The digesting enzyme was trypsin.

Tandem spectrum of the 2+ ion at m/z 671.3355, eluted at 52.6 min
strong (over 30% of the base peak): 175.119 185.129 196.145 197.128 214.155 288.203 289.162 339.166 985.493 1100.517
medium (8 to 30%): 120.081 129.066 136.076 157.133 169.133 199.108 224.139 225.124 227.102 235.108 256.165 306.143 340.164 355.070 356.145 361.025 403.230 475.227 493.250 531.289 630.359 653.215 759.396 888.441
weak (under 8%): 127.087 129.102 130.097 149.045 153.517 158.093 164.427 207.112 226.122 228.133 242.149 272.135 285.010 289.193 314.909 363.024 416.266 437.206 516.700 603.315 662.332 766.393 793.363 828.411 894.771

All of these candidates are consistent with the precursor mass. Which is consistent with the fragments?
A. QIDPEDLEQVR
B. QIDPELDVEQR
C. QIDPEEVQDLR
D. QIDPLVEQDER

Chosen: C (QIDPEEVQDLR).

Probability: 0.99
What each peak is:
158.093,y1-NH3
175.119,y1
199.108,internal-PE-CO
214.155,a2
224.139,b2-H2O
225.124,b2-NH3
227.102,internal-PE
228.133,internal-VQ
242.149,b2
288.203,y2
339.166,b3-H2O
356.145,internal-PEE
403.230,y3
437.206,b4-NH3
493.250,y8^2
531.289,y4
630.359,y5
662.332,precursor-H2O^2
759.396,y6
793.363,b7-H2O
888.441,y7
985.493,y8
1100.517,y9